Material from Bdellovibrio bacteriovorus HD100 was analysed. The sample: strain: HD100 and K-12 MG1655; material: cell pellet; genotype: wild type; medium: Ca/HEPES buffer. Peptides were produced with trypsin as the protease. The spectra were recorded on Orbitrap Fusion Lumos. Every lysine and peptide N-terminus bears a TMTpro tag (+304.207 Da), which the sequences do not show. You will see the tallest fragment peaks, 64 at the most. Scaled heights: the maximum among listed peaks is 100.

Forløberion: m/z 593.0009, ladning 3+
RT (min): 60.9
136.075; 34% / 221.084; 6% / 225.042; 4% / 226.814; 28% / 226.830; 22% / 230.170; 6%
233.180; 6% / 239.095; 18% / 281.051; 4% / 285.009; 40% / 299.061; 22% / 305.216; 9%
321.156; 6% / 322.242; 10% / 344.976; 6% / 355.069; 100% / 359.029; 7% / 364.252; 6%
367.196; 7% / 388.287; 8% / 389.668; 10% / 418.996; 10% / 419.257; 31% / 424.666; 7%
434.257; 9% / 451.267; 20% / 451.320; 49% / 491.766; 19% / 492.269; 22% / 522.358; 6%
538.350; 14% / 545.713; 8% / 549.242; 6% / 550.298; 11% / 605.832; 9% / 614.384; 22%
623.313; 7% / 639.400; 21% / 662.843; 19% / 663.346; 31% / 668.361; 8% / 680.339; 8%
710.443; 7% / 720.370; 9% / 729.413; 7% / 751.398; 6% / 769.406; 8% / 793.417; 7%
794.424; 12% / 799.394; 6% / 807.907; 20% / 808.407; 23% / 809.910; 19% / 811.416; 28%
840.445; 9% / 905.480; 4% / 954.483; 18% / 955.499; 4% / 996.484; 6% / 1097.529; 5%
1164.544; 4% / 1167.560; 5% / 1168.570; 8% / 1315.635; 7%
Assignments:
| m/z | ion |
|---|---|
| 451.320 | y1 |
| 538.350 | y2 |
| 639.400 | y3 |
| 710.443 | y4 |
| 434.257 | b1 |
| 668.361 | b3 |
| 769.406 | b4 |
| 840.445 | b5 |
| 954.483 | b6 |
| 751.398 | b4-H2O |
| 305.216 | whole tag |
Call: EFSTANLATSK
Reliability: 90%
Could also be: none close
Mods: only the fixed ones
Molecular formula: C66[13C]14H131N15[15N]4O25
Intensity explained: 17%
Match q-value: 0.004
Protein match: Acyl-UDP-N-acetylglucosamineO-acyltransferase (lpxA, Q6MMX7)
Residues: 95-105
Species: Bdellovibrio bacteriovorus
Measured neutral mass: 1775.981 Da